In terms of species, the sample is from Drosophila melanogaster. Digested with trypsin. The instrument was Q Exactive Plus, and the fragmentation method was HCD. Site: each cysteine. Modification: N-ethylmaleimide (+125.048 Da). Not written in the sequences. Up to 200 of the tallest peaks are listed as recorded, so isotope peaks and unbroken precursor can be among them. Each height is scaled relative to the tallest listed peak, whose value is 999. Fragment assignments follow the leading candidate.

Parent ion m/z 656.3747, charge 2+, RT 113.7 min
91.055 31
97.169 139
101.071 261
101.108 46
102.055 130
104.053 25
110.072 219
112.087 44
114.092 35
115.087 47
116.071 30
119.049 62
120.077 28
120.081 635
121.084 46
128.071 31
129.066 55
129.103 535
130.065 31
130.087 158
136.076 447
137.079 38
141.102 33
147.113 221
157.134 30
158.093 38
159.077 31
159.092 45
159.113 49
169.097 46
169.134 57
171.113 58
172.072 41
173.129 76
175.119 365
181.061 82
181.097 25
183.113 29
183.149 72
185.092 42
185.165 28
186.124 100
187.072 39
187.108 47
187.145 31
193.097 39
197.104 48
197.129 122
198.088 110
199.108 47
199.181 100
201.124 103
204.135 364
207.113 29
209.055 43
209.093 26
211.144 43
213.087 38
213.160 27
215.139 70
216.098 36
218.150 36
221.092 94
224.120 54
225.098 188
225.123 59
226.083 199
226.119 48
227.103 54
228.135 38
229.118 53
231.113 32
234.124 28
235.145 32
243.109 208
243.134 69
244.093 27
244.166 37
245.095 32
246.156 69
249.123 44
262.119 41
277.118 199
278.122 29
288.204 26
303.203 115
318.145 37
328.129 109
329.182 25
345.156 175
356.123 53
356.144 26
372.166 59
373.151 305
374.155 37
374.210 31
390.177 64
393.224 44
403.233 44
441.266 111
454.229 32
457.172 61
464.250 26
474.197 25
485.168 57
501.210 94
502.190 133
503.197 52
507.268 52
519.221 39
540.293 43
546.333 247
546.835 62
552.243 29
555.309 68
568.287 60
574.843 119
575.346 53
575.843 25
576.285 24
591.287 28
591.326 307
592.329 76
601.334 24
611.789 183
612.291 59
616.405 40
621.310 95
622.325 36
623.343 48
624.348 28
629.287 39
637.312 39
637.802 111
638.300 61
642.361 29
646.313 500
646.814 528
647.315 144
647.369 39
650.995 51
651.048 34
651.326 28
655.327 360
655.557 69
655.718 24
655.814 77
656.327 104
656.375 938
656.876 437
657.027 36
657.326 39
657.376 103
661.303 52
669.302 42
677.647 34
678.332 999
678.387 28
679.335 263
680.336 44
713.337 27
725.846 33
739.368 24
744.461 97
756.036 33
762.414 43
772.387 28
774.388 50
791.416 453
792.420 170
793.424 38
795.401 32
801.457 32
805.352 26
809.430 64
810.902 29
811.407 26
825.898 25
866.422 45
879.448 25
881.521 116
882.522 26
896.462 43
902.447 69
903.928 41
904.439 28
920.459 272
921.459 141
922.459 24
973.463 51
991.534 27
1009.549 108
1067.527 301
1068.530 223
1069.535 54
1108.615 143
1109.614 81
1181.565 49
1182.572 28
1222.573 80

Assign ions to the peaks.
immonium Q at 101.071, immonium K at 101.108, immonium H at 110.072, y1-H2O at 129.103, y1-NH3 at 130.087, immonium Y at 136.076, immonium Y M+1 at 137.079, y1 at 147.113, y2-H2O at 186.124, y2-NH3 at 187.108, a2 at 193.097, y2 at 204.135, b2 at 221.092, y3 at 303.203, b3 at 318.145, int QIS at 329.182, y8^2 at 441.266, a5 at 540.293, y10^2 at 546.333, y10^2 M+1 at 546.835, b5 at 568.287, y11^2 at 574.843, y11^2 M+1 at 575.346, y11^2 M+2 at 575.843, y6 at 616.405, precursor-H2O^2 at 647.369, precursor^2 at 656.375, precursor^2 M+1 at 656.876, precursor^2 M+2 at 657.376, b6-H2O at 678.332, b6-H2O M+1 at 679.335, b6-H2O M+2 at 680.336, y7 at 744.461, b7-H2O at 791.416, b7-H2O M+1 at 792.420, b7-H2O M+2 at 793.424, b7 at 809.430, y8 at 881.521, y8 M+1 at 882.522, b8 at 896.462, b9-H2O at 991.534, b9 at 1009.549, b10 at 1108.615, b10 M+1 at 1109.614

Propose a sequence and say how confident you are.
YGPLHQISLVGK
Match probability: 99%
Other possibilities: none found

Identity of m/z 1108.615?
m/z 1108.615 corresponds to b10, i.e. the first 10 residues (YGPLHQISLV), charge 1+.

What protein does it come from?
Uncharacterized protein, isoform B (Dmel\CG10600, B7YZX6), residues 651 to 662.